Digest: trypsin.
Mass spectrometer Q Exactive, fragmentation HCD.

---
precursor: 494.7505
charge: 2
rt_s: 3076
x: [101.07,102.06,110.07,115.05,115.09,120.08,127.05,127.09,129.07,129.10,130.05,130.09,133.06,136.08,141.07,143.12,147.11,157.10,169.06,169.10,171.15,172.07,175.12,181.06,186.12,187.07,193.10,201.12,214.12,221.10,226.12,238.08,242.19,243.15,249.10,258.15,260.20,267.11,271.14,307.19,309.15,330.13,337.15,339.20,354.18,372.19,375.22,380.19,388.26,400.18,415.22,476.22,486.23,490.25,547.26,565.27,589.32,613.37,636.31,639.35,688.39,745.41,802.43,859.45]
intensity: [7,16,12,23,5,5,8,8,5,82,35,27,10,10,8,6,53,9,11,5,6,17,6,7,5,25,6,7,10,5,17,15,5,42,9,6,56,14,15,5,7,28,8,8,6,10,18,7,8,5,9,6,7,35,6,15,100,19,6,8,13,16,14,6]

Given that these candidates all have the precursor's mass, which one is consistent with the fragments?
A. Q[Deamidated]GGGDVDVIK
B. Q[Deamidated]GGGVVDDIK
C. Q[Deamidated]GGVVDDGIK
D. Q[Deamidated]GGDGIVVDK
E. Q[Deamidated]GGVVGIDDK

Result: B, Q[Deamidated]GGGVVDDIK. Count of matched b and y ions: 7 for A, 11 for B, 6 for C, 5 for D and 6 for E.

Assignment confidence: 0.99
Assignments:
| m/z | ion |
|---|---|
| 589.32 | y5 |
| 129.10 | y1-H2O |
| 260.20 | y2 |
| 147.11 | y1 |
| 490.25 | y4 |
| 330.13 | internal VDD |
| 130.09 | y1-NH3 |
| 187.07 | b2 |
| 115.05 | internal GG |
| 375.22 | y3 |
| 172.07 | internal GGG |
| 745.41 | y7 |
| 102.06 | a1 |
| 271.14 | internal GGGV |
| 802.43 | y8 |
| 688.39 | y6 |
| 169.06 | b2-H2O |
| 372.19 | a5 |
| 214.12 | internal GGV |
| 157.10 | internal GV |
| 486.23 | precursor-NH3 2+ |
| 859.45 | y9 |
| 242.19 | y2-H2O |
| 400.18 | b5 |